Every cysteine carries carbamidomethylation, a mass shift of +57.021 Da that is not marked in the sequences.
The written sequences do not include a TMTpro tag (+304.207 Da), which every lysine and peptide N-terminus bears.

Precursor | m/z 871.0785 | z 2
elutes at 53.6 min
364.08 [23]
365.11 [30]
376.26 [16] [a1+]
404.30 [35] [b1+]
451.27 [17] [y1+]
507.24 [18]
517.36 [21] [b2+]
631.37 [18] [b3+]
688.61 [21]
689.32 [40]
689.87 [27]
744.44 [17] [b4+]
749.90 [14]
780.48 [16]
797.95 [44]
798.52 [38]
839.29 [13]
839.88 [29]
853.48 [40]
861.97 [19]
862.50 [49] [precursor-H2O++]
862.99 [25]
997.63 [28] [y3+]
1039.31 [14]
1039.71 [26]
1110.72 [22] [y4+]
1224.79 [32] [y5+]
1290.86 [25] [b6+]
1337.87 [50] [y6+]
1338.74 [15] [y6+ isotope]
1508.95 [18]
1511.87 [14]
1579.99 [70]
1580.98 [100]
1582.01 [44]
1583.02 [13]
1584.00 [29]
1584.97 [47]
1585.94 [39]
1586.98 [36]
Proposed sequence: VLNLNKK
ID confidence: 99%
PTMs: only the fixed ones
Calculated monoisotopic mass: 1740.1443 Da
Mass error: -1.1 ppm
Intensity explained: 29%
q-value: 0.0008
Protein: Nuclear prelamin A recognition factor (NARF, Q9UHQ1)
Organism: Homo sapiens
Observed mass: 1740.142 Da

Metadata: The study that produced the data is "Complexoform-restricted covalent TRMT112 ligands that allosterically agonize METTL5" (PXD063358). Material from Homo sapiens was analysed. Protease for the digest: trypsin. Note that fragmentation was by CID. Low-resolution MS/MS; allow 0.5 m/z on fragment masses.